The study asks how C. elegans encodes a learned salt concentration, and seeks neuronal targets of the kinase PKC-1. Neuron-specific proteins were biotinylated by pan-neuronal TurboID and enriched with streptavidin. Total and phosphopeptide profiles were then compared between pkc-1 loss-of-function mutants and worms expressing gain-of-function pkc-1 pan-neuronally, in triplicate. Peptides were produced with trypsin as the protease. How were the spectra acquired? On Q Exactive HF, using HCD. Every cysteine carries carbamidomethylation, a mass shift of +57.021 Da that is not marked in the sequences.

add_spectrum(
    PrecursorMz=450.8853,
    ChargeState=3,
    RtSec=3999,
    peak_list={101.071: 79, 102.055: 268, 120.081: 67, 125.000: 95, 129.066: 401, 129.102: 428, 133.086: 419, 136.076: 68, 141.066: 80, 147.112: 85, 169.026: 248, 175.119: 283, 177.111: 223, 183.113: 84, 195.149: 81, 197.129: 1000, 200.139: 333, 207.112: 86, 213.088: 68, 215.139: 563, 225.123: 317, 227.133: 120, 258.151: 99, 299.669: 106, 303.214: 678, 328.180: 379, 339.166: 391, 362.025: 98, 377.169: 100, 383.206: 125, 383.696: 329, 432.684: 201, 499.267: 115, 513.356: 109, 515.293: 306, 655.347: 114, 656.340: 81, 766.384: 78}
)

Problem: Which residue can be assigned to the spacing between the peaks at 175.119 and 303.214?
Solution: That is a gap of 128.095, so it matches lysine (K) (residue mass 128.095).

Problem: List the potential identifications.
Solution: EINLQGT[+79.9663]PDKR - firm, 99%

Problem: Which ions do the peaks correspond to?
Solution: {"y1": 175.119, "y2": 303.214, "y4": 515.293, "y4 2+": 258.151, "y6 2+": 377.169, "b6": 655.347, "y5-H3PO4 2+": 299.669, "y6-H3PO4 2+": 328.180, "y7-NH3 2+": 432.684, "b2-H2O": 225.123, "b3-H2O": 339.166, "a1": 102.055, "a2": 215.139, "int. PD": 213.088, "immonium Q": 101.071}